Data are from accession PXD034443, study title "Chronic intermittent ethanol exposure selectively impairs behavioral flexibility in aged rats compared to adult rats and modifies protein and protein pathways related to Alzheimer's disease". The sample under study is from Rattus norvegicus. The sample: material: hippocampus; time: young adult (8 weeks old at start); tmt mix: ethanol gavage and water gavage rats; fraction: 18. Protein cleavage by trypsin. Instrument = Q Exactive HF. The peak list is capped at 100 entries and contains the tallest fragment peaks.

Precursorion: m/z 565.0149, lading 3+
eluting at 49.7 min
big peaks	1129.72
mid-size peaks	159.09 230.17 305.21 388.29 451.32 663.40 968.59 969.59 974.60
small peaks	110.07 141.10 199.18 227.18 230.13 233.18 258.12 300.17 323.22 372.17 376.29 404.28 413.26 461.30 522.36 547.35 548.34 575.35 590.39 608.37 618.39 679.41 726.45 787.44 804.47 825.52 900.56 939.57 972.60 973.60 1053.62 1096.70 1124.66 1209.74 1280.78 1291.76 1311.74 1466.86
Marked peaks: 159.09 is immonium W, 199.18 is a2, 227.18 is b2, 305.21 is cleaved tag, 372.17 is internal WAN, 413.26 is b3, 451.32 is y1, 548.34 is y2-H2O, 618.39 is internal ANK(tmtpro), 663.40 is y3, 804.47 is internal WANK(tmtpro), 1209.74 is y5, 1280.78 is y6, 1466.86 is y7
Best hit: LLWANK(tmtpro)PDK(tmtpro)
Chance of being right: 0.99
Molecular formula: C67[13C]14H131N15[15N]4O19
Bonds covered: 5 of 8
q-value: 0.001